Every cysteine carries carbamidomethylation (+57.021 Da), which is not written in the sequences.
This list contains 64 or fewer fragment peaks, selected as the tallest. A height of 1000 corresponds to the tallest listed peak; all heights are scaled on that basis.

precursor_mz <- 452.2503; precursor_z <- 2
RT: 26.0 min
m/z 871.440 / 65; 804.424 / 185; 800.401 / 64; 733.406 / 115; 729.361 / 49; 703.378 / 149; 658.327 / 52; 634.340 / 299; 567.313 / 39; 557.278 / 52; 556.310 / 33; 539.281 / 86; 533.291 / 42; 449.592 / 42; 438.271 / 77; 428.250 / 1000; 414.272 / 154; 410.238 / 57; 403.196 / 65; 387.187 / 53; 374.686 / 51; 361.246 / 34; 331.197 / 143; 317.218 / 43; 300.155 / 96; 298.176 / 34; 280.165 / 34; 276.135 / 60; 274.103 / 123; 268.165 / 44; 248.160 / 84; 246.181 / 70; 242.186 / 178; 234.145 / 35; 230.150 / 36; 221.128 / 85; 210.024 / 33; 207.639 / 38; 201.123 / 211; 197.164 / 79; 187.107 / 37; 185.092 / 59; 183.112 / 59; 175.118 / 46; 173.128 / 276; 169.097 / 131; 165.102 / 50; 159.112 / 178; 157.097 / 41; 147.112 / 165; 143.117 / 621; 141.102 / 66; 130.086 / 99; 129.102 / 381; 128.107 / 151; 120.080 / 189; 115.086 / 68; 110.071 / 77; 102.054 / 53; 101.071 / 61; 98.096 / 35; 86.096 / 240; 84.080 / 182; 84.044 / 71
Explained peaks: 84.044 = immonium Q-NH3 | 84.080 = immonium K-NH3 | 101.071 = immonium Q | 120.080 = immonium F | 129.102 = y1-H2O | 130.086 = y1-NH3 | 147.112 = y1 | 173.128 = a2 | 183.112 = b2-H2O | 201.123 = b2 | 234.145 = y2 | 331.197 = y3 | 410.238 = y4-H2O | 428.250 = y4 | 539.281 = y5-NH3 | 556.310 = y5 | 703.378 = y6 | 804.424 = y7
Best candidate: VTFQPPSK (firm, 99%)
PTMs: none
Elemental formula: C42H66N10O12
Bonds covered: 7 of 7
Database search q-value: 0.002
Source protein: Shootin-1 (Shtn1, Q8K2Q9)
Residues: 555-562
Observed mass: 902.486 Da

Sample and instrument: Sample origin: Mus musculus. Sample conditions: material: keratinocytes; genotype: Cre-inducible TurboID-MAP3K1 transgenic. Digestion was done with trypsin. Spectra from Orbitrap Eclipse, fragmentation method HCD.